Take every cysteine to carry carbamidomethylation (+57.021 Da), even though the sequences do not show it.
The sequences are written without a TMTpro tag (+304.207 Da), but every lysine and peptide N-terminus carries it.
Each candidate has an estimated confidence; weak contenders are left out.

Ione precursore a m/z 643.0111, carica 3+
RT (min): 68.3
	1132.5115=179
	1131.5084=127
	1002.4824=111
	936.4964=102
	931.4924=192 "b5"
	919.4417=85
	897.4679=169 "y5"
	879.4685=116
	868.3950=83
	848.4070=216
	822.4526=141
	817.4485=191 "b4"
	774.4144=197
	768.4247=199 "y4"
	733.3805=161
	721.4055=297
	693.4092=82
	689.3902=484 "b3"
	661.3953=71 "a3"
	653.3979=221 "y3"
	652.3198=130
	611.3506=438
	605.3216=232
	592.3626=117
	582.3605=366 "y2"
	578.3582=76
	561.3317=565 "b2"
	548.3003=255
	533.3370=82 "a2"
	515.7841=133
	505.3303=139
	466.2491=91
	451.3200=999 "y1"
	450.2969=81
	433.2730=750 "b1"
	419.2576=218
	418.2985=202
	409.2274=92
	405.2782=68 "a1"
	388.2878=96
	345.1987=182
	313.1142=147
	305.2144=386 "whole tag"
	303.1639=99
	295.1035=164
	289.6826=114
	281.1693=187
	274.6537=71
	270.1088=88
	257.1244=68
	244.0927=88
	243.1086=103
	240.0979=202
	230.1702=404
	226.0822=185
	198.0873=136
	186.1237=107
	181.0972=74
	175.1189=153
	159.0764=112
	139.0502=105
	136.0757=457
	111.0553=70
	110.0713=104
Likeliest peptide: QQQQNVEDAMK
Conf.: 99%
Modified residues: only the fixed ones; Chemical formula: C68[13C]14H137N19[15N]4O27S; Precursor error: -0.6 ppm; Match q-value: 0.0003; Protein's organism: Homo sapiens; Neutral mass: 1926.011 Da; Residues the ladder does not order: none
Likely co-fragmented peptide: NEGQDATMYCK (3+, m/z 642.32): b2 548.3003, b3 605.3216, y2 611.3506, b4 733.3805, y3 774.4144, b5 848.4070, b6 919.4417

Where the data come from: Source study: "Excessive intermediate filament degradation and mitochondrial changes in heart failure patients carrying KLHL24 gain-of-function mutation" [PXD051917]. Organism: Homo sapiens. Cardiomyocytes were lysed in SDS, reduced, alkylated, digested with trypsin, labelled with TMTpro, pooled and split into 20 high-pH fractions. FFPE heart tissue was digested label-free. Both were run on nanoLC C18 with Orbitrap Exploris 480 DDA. Proteins were digested with trypsin. Instrument: Orbitrap Exploris 480, HCD.